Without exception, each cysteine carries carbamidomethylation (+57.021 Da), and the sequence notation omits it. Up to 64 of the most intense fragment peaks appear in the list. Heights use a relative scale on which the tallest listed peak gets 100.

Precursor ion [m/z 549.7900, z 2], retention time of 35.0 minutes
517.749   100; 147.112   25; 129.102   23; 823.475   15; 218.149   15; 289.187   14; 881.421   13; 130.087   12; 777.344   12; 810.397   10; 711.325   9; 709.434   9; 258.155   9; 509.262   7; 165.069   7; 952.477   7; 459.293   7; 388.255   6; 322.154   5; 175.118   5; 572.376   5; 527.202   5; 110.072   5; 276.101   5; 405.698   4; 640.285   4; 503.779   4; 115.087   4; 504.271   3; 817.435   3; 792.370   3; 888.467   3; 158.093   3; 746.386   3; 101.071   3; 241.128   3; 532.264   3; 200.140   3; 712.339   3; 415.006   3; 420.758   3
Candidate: M(ox)QNHLAVAAK - secure
Modified residues: oxidation on M1
Chemical formula: C46H79N15O14S
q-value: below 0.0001
Observed mass: 1097.565 Da
What each peak is: 147.112 y1, 129.102 y1-18, 823.475 y8, 218.149 y2, 289.187 y3, 881.421 b8, 130.087 y1-17, 810.397 b7, 711.325 b6, 709.434 y7, 952.477 b9, 459.293 y5, 388.255 y4, 572.376 y6, 527.202 b4, 110.072 immonium H, 276.101 b2, 405.698 b7^2+, 640.285 b5, 817.435 b8-64, 792.370 b7-18, 888.467 b9-64, 101.071 immonium Q, 200.140 y2-18

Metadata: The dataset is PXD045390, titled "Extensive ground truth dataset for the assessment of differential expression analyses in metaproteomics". Protease: trypsin. Spectra were acquired by HCD fragmentation; the instrument was Orbitrap Exploris 480.